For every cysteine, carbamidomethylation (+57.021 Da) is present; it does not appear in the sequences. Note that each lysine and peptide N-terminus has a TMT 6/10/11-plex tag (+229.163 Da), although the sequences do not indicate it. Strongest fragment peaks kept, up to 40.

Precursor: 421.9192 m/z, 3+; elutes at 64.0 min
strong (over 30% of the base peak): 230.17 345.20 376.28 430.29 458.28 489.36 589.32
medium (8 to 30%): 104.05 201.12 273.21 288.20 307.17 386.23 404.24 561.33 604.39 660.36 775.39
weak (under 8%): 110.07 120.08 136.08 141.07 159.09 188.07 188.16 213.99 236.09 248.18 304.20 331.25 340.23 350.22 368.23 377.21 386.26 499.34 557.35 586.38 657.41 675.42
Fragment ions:
mz,ion
376.28,y1+
489.36,y2+
604.39,y3+
675.42,y4+
345.20,b1+
458.28,b2+
589.32,b3+
660.36,b4+
775.39,b5+
586.38,y3-H2O+
657.41,y4-H2O+
430.29,a2+
561.33,a3+
104.05,immonium M
230.17,intact tag
Putative IDs: {"DLMADLK": "99%"}
Precursor mass error: +3.8 ppm | Share of listed intensity explained: 75% | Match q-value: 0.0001 | Order not shown by the fragments: none

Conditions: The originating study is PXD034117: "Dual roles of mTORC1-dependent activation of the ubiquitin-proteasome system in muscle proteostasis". Sample origin: Mus musculus. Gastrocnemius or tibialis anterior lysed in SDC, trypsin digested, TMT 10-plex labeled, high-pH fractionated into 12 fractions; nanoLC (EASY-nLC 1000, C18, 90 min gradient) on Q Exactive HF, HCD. The sample: material: skeletal muscle. Enzyme used for proteolysis: trypsin. The peptides were measured on Q Exactive HF.